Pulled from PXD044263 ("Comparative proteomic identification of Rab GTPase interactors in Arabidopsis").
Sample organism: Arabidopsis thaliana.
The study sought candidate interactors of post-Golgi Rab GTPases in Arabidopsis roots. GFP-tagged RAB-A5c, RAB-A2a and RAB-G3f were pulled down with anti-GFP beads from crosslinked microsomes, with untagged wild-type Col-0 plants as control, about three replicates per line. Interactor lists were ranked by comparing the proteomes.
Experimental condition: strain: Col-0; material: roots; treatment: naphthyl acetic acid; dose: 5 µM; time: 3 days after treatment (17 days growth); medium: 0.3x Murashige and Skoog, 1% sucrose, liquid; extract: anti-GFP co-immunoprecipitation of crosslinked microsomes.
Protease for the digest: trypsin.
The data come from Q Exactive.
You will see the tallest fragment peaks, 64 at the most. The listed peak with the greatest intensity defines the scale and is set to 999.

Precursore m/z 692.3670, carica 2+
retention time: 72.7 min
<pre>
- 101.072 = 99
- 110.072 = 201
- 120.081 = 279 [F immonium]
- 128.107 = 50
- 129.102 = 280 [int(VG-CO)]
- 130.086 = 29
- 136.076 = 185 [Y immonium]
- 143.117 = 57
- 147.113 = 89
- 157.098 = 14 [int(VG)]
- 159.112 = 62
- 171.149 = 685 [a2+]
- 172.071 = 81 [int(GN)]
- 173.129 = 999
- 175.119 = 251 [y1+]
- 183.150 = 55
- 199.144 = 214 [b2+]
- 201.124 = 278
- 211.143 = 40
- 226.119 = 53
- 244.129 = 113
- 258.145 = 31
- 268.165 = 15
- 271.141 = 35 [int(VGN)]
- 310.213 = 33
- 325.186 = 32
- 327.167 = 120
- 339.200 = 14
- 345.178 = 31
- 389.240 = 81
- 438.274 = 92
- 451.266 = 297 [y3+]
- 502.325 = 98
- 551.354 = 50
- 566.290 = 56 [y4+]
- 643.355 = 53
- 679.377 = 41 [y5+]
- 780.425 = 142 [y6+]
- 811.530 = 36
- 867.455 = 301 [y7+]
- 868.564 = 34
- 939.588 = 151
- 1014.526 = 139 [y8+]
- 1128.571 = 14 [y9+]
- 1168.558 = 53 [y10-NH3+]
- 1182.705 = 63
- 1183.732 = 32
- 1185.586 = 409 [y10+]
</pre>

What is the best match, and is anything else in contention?
VVGNFSTLDYLR
Conf.: 99%
Further peaks fit a co-eluting peptide: TVSGVAGPLVILEK (2+, m/z 691.91): y1+ 147.11, b2+ 201.12, b4+ 345.18, y3+ 389.24, y4+ 502.33, y7+ 811.53, y9+ 939.59, y12+ 1182.71